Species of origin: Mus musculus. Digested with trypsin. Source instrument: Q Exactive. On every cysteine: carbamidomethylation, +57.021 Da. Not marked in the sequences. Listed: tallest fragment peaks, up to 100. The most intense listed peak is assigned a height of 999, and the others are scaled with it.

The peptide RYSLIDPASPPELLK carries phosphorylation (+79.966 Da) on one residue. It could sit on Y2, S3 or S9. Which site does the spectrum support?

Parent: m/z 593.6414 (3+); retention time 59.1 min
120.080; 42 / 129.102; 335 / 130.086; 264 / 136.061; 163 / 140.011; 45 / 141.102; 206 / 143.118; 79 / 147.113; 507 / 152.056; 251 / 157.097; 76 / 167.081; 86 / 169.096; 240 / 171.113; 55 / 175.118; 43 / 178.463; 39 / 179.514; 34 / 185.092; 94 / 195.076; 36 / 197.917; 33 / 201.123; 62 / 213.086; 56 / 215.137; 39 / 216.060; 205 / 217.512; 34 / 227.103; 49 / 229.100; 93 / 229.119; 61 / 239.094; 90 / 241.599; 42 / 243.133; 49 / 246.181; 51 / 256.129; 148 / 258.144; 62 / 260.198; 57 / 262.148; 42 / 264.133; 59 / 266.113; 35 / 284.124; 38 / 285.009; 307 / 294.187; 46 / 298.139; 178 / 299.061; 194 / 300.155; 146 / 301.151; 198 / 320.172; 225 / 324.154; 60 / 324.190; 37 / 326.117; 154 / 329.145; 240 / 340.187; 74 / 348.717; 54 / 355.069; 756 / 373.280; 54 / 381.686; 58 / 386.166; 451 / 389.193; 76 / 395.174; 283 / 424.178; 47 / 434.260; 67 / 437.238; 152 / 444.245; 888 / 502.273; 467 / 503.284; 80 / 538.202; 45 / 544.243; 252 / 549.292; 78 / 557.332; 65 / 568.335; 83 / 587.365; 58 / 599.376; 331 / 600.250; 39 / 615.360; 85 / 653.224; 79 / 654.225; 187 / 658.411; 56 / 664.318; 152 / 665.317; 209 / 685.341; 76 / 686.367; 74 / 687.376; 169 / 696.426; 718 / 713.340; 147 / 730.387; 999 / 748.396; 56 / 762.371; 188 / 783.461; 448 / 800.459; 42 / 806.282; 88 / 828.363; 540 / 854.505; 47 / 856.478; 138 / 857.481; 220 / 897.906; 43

Take b2+ at 320.172 and y13++ at 730.387: this evidence fits S3 and not Y2. The evidence from b5+ at 713.340, y7+ at 783.461 and b6+ at 828.363 fits S3 and not S9. The site of modification is S3; the peptide is RYS[Phospho]LIDPASPPELLK.

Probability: 99%
Peaks accounted for: 129.102 y1-H2O+ | 130.086 y1-NH3+ | 147.113 y1+ | 256.129 int(PAS) | 260.198 y2+ | 284.124 int(DPA) | 320.172 b2+ | 324.154 int(PPE) | 340.187 int(PEL) | 348.717 y6++ | 373.280 y3+ | 389.193 b3-H3PO4+ | 437.238 int(PPEL) | 502.273 b4-H3PO4+ | 599.376 y5+ | 600.250 b4+ | 615.360 b5-H3PO4+ | 685.341 a5+ | 696.426 y6+ | 713.340 b5+ | 730.387 y13++ | 783.461 y7+ | 828.363 b6+ | 854.505 y8+